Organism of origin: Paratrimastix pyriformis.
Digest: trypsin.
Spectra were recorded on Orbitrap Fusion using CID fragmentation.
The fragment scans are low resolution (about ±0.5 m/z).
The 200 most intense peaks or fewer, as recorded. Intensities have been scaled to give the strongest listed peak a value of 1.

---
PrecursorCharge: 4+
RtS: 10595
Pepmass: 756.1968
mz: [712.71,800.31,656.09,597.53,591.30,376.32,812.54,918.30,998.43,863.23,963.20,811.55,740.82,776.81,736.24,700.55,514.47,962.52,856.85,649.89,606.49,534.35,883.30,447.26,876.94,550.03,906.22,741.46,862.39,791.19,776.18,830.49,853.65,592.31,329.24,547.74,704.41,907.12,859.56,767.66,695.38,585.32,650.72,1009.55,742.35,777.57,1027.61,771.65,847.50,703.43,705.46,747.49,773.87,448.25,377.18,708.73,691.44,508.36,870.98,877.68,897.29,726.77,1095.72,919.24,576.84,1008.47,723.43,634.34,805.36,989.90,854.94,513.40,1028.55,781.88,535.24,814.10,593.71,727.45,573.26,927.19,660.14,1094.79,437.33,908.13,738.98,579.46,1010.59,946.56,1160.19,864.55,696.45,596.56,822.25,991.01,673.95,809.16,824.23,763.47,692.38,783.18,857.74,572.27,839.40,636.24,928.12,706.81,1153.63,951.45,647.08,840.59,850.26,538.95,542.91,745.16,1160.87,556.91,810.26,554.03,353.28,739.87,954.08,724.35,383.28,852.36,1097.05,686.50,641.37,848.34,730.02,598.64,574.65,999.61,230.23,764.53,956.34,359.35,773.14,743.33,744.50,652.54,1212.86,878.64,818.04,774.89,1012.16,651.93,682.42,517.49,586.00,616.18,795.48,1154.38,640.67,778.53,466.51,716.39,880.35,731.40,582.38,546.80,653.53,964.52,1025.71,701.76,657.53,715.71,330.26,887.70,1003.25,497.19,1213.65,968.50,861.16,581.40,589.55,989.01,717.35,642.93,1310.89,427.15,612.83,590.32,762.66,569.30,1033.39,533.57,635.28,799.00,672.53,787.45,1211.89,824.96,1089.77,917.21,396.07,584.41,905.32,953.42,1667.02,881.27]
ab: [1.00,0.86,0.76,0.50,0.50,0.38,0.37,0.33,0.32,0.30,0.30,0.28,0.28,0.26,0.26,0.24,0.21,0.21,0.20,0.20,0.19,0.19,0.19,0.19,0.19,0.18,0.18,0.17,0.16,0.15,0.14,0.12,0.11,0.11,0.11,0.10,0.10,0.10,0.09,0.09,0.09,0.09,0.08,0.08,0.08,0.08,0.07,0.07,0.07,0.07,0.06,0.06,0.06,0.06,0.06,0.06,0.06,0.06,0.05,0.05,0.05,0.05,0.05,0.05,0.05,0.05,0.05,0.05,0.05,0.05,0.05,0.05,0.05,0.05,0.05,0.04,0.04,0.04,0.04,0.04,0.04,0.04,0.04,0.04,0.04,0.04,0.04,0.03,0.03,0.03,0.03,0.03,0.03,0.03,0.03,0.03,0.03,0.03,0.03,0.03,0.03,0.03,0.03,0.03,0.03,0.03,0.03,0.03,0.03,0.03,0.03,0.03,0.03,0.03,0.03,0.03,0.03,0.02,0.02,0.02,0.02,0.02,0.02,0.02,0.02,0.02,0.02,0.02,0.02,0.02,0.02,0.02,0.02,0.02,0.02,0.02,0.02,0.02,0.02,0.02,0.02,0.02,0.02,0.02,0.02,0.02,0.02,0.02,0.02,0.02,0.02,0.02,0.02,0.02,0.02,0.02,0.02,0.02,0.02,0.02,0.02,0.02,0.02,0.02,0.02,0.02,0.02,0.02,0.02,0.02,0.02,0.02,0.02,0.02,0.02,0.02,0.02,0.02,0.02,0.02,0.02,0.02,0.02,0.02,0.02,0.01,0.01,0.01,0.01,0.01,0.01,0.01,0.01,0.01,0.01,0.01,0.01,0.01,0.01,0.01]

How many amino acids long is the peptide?
It has 28 residues.

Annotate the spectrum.
y1 +K(+229.16) (376.32) | y2 +A (447.26) | y3 +S (534.35) | y4 +G (591.30) | y5 +L (704.41) | y8^2 +PLL (514.47) | y9^2 +A (550.03) | y10^2 +A (585.32) | y11^2 +E (649.89) | y12^2 +T (700.55) | y13^2 +A (736.24) | y15^2 +GA (800.31) | y16^2 +L (856.85) | y17^2 +V (906.22) | b1 +(+229.16)-V (329.24) | b5 (695.38) | b11^2 (606.49) | b12^2 +V (656.09) | b13^2 +L (712.71) | b14^2 +G (740.82) | b15^2 +A (776.81) | b17^2 +AT (862.39) | b19^2 +EA (962.52) | b20^2 +A (998.43) | y8-H2O (1009.55) | y15-H2O^2 (791.19) | b15-H2O^2 (767.66) | b18-H2O^2 (918.30) | b7 or b17-H2O^2 (853.65) | y1 M+1 (377.18) | y2 M+1 (448.25) | y3 M+1 (535.24) | y4 M+1 (592.31) | b5 M+1 (696.45)

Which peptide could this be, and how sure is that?
* (+229.16)-VPGLVSADGSVVLGAATEAAPLLLGSAK(+229.16) (confidence 0.99)